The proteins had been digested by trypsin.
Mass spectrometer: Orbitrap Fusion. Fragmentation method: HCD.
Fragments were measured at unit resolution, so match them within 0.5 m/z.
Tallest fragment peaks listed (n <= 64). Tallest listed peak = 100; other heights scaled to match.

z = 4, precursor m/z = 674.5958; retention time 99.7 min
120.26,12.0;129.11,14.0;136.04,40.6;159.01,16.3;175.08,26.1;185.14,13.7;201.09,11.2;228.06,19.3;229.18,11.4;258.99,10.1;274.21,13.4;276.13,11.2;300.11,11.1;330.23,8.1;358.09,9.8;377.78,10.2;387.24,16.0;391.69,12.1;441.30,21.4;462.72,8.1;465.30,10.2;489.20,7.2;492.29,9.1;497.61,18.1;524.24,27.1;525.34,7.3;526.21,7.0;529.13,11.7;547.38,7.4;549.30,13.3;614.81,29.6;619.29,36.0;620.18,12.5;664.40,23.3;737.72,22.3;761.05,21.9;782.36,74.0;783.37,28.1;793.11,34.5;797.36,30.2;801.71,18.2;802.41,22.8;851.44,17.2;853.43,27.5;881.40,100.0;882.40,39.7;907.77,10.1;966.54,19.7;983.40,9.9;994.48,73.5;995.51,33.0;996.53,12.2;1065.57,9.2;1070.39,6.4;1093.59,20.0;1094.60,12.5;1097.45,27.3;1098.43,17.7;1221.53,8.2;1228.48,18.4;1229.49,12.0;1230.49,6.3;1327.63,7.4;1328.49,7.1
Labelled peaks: -
Candidates, best first: no peptide assigned